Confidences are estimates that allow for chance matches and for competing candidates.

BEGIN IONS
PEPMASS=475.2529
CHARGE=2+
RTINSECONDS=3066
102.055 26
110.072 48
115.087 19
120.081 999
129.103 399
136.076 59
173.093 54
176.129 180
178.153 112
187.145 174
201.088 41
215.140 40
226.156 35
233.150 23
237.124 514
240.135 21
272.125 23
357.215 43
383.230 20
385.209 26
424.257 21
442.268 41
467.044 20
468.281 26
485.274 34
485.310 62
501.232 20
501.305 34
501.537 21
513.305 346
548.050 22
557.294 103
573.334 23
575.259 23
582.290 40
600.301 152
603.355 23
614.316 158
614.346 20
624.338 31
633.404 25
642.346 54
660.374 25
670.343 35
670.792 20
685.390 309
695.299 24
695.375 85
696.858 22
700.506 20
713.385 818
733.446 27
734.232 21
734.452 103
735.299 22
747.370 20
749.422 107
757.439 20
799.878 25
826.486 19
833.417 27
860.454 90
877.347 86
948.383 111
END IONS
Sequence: AEKIDGVFA
Reliability: 99%
Modifications: none
Molecular formula: C43H68N10O14
Precursor mass error: -0.4 ppm
Share of listed intensity explained: 56%
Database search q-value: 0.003
From protein: Replication factor C subunit 4 (RFC4, P35249)
Location: 271-279
Species: Homo sapiens
Order taken from the database: A1-E2, K3-I4
Peaks accounted for: 102.06: E immonium | 120.08: F immonium | 173.09: a2+ | 201.09: b2+ | 237.12: y2+ | 272.13: internal DGV | 357.22: internal KID | 385.21: internal IDGV | 424.26: b4-H2O+ | 442.27: b4+ | 557.29: b5+ | 614.32: b6+ | 685.39: a7+ | 695.38: b7-H2O+ | 713.39: b7+ | 749.42: y7+ | 860.45: b8+

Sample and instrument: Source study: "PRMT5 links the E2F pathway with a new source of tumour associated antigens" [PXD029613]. This one is from Homo sapiens. Sample conditions: strain: HCT116; material: colon cancer cells. No protease digestion was performed before the peptides were measured. The spectra were recorded on Orbitrap Fusion Lumos.